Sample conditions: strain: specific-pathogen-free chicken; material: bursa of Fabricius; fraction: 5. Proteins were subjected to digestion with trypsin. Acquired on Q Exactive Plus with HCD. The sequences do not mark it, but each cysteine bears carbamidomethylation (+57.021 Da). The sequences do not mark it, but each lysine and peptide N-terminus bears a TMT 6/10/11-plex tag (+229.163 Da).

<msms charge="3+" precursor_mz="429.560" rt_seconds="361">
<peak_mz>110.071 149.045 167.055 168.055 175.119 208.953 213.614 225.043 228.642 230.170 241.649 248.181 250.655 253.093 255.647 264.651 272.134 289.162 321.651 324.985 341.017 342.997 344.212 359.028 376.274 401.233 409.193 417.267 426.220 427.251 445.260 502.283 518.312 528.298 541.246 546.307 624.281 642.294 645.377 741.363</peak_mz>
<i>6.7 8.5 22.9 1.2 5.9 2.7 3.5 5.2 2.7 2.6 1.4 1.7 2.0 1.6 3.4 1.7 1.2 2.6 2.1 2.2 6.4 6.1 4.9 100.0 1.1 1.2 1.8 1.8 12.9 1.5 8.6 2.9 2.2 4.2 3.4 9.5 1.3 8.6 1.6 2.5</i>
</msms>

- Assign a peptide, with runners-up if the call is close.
  NTTVTDHNR [secure, 99%]

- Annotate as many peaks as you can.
  110.071 → immonium H
175.119 → y1
213.614 → y3++
230.170 → tag ion
272.134 → y2-NH3
289.162 → y2
321.651 → y5++
344.212 → b1
409.193 → y3-NH3
417.267 → a2
426.220 → y3
427.251 → b2-H2O
445.260 → b2
518.312 → a3
528.298 → b3-H2O
541.246 → y4
546.307 → b3
624.281 → y5-H2O
642.294 → y5
645.377 → b4
741.363 → y6

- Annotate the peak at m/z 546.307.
  The peak at m/z 546.307 is assigned to b3, which represents the first 3 residues (NTT), charge 1+.

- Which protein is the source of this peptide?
  C-type lectin domain containing 16A (CLEC16A, A0A8V0ZA80), residues 36 to 44.

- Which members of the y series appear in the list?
  y1, y2, y3, y4, y5 and y6.

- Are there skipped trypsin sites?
  None were missed.